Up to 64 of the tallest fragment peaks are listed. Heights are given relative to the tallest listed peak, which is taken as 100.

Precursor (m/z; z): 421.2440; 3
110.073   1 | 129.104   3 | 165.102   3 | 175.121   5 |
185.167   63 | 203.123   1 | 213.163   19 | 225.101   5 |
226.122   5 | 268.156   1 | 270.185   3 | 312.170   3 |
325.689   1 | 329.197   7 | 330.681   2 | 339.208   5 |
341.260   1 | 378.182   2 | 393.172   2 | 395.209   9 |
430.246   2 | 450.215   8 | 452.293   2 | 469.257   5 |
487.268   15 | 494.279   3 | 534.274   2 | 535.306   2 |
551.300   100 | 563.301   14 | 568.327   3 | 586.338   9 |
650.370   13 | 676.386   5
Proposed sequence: SHPQILVGTPGR
Match confidence: 0.99
Formula: C55H92N18O16
Bonds covered: 8 of 11
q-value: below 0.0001
Observed mass: 1260.710 Da
Residues whose order the peaks leave open: S1-H2, P3-Q4, P10-G11
What each peak is: 110.07 is imm(H), 165.10 is y3^2, 175.12 is y1, 225.10 is b2, 270.19 is int(LVG), 312.17 is y3-17, 329.20 is y3, 339.21 is int(PQI), 430.25 is y4, 450.22 is b4, 452.29 is int(PQIL), 469.26 is y5-18, 487.27 is y5, 535.31 is a5, 563.30 is b5, 568.33 is y6-18, 586.34 is y6, 676.39 is b6

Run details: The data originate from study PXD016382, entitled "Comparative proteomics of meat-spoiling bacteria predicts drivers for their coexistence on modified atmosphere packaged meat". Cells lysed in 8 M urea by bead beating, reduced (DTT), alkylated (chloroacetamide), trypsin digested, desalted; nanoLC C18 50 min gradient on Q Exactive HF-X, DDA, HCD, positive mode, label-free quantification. Conditions of this sample: material: bacterial cells; medium: meat simulation medium; time: exponential growth phase. Peptides were produced with trypsin as the protease. Spectra from Q Exactive HF-X, fragmentation method HCD.